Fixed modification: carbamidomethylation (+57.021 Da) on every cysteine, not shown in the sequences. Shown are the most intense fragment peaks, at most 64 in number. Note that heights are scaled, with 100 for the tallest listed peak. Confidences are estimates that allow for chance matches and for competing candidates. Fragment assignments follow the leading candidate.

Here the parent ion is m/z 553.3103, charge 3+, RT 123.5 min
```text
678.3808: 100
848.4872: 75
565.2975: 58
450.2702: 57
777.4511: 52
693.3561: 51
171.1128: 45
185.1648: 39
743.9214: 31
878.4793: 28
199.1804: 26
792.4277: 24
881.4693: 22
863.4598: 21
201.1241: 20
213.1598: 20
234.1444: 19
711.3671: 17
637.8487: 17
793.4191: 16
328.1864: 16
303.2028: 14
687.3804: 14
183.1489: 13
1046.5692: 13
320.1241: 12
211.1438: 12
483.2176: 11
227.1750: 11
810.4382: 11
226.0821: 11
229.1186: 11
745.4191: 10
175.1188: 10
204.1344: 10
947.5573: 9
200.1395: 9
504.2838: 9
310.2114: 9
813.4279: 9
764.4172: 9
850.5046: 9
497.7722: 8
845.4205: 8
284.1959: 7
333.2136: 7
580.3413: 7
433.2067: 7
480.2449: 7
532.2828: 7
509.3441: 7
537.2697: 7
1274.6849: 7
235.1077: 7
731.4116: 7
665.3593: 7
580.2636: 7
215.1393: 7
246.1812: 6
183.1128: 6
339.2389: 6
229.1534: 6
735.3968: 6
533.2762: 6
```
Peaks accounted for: internal PL-CO (183.1489), internal LV-CO (185.1648), internal ID-CO (201.1241), internal PL (211.1438), internal LV (213.1598), b2-H2O (226.0821), internal ID (229.1186), y2-NH3 (229.1534), y2 (246.1812), y3 (303.2028), internal PLV (310.2114), internal DFG (320.1241), internal VID (328.1864), internal KPL (339.2389), internal IDFG (433.2067), y4 (450.2702), b4-H2O (483.2176), y5 (565.2975), y6 (678.3808), b6-H2O (693.3561), b6 (711.3671), y7 (777.4511), b7-H2O (792.4277), b7 (810.4382), y8 (848.4872), b8-H2O (863.4598), b8 (881.4693), y9 (947.5573)
Top candidate: ENEKPLVAVIDFGVK
Confidence: high
Mods: none; Chemical formula: C76H124N18O23; Share of listed intensity explained: 63%; Protein: Carbamoyl phosphate synthase small chain (carA, O66727); Residues: 184-198; Precursor neutral mass: 1656.909 Da; Residues the ladder does not order: E1-L6, V14-K15
Probably mixed in: AVLVDIDKEVIEVSK, charge 3, m/z 552.99; its peaks: b2 (171.1128), y2 (234.1444), b3 (284.1959), y3 (333.2136), y9 (1046.5692), y11 (1274.6849)

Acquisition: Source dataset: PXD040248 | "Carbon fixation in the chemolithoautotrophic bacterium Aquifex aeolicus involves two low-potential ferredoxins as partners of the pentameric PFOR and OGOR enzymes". organism=Aquifex aeolicus. Sample details: strain: VF5; material: cells; medium: SME mineral medium with thiosulfate under H2/CO2; time: late exponential phase; extract: total protein extract (5% SDS), S-Trap digestion. Digestion: trypsin. Mass spectrometer: Q Exactive. Fragmentation method: HCD.